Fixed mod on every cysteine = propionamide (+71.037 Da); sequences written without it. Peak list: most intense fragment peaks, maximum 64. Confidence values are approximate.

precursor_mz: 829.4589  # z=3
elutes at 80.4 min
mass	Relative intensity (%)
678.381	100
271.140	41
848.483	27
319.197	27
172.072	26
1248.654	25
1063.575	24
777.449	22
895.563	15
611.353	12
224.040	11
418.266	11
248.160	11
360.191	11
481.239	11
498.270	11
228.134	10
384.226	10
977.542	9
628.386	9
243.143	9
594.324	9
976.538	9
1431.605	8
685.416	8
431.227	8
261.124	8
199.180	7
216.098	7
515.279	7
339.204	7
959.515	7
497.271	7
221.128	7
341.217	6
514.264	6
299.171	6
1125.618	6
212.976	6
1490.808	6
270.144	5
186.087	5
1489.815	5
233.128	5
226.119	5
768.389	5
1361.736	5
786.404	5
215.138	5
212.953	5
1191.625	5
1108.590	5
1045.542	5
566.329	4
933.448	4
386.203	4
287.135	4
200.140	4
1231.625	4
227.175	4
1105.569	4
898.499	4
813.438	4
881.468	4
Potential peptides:
#1 GNVINISSLVGAIGQSQAVPYVATK (high, 99%)
Molecular formula: C110H184N30O35
Calculated monoisotopic mass: 2485.3540 Da
Error: +0.3 ppm
Explained intensity: 78%
Protein match: L-fucose dehydrogenase (HSD17B14, Q9MYP6)
Protein positions: 134-158
Taxon: Bos taurus
Precursor neutral mass: 2485.355 Da
Fragment assignments: {"b2": 172.072, "int GQ": 186.087, "int IN-CO": 200.140, "int QS": 216.098, "int IN": 228.134, "int PY-CO": 233.128, "a3": 243.143, "y2": 248.160, "int PY": 261.124, "b3": 271.140, "int SQA": 287.135, "int IGQ": 299.171, "y3": 319.197, "int INI": 341.217, "int VPY": 360.191, "b4": 384.226, "int IGQS": 386.203, "y4": 418.266, "int AVPY": 431.227, "b5-NH3": 481.239, "b5": 498.270, "b6-NH3": 594.324, "b6": 611.353, "y6": 678.381, "b8-NH3": 768.389, "y7": 777.449, "y8": 848.483, "b9-NH3": 881.468, "b9": 898.499, "y9-NH3": 959.515, "y9": 976.538, "y9 isotope": 977.542, "y10": 1063.575, "b12-NH3": 1108.590, "b12": 1125.618, "y11": 1191.625, "y12-NH3": 1231.625, "y12": 1248.654, "y13": 1361.736, "y15": 1489.815, "y15 isotope": 1490.808}

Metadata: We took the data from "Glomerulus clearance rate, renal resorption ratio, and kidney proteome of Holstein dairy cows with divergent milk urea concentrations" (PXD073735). Species sampled: Bos taurus. Experimental condition: strain: German Holstein; material: kidney cortex and medulla; medium: total mixed ration, 15% crude protein. Protease: trypsin. Spectra were acquired on Q Exactive HF.